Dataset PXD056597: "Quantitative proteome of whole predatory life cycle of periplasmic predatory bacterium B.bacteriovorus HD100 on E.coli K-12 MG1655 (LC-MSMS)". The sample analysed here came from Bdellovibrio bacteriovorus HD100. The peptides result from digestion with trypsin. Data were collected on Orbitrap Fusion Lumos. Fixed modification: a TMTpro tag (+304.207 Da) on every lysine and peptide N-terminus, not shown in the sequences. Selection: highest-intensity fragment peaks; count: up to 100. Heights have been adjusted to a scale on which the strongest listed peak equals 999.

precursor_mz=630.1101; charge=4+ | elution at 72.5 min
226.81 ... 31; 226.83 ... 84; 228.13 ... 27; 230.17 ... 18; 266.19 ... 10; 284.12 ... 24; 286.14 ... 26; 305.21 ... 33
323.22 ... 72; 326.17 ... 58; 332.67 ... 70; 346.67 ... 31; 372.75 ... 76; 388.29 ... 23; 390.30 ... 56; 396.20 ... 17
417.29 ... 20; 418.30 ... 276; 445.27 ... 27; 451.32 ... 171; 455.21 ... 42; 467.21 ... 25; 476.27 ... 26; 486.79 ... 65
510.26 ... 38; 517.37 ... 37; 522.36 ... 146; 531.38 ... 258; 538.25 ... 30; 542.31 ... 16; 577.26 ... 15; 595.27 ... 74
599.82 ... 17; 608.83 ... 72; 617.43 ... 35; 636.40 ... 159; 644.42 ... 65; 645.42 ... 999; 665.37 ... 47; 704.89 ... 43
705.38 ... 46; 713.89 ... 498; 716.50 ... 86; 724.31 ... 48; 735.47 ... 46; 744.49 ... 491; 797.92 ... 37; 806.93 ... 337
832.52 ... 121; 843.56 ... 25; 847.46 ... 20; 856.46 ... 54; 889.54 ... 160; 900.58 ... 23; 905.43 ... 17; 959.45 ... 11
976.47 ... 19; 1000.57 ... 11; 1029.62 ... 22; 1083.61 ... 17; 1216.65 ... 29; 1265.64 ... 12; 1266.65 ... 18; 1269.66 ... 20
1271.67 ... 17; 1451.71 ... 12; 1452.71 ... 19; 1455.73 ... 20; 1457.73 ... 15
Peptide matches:
- IINVIGEPIDEMGPVNAK 0.99
Chemical formula: C100[13C]14H191N23[15N]4O33S
Theoretical neutral mass: 2516.4169 Da
Precursor error: -2.2 ppm
Cleavages seen: 10 of 17
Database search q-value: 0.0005
Protein: ATP synthase subunit beta (atpD, A0A150WQV8)
Residues: 93-110
Species: Bdellovibrio bacteriovorus
Neutral mass: 2516.411 Da
Order taken from the database: I5-M12
Peak identities: 451.32 [y1 +K] | 522.36 [y2 +A] | 636.40 [y3 +N] | 735.47 [y4 +V] | 832.52 [y5 +P] | 889.54 [y6 +G] | 445.27 [y6^2] | 418.30 [b1 +I] | 531.38 [b2 +I] | 645.42 [b3 +N] | 744.49 [b4 +V] | 390.30 [a1] | 617.43 [a3] | 716.50 [a4] | 228.13 [internal-IN] | 284.12 [internal-GEP] | 326.17 [internal-PID] | 455.21 [internal-EPID] | 305.21 [tag ion]